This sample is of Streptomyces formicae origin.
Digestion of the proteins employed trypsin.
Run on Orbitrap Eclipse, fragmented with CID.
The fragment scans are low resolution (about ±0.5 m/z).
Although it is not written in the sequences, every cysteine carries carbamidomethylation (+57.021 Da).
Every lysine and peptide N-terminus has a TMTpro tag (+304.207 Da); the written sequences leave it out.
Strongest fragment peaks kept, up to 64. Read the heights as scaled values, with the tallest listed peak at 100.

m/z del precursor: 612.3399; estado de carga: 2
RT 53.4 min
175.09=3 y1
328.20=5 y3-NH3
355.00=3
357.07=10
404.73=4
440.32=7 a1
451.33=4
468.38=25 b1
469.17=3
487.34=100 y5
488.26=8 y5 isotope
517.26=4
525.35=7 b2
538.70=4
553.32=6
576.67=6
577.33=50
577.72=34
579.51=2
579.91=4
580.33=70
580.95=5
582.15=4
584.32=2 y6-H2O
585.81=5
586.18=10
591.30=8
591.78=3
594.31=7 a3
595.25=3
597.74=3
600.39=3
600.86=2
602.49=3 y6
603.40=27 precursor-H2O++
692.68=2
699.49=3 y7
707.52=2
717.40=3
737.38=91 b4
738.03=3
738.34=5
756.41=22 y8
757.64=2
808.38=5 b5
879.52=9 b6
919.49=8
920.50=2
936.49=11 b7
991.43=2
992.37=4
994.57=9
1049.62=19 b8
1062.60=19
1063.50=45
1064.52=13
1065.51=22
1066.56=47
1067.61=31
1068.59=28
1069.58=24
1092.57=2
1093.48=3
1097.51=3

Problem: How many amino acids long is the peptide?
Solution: Length: 9 residues.

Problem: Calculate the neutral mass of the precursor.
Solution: Evaluating 2 × (m/z − 1.00728) gives 1222.665 Da.

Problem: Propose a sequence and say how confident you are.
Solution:
1. YGPDAAGLR	very strong

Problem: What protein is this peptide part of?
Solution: Orotidine 5'-phosphate decarboxylase (pyrF, A0A291Q3V2), residues 256 to 264.

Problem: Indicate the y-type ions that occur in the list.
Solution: y1, y5, y6, y7 and y8.

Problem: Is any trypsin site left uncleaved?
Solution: No site was missed.

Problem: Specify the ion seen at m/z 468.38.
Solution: At m/z 468.38 the ion is b1, which denotes the first residue (Y), charge 1+.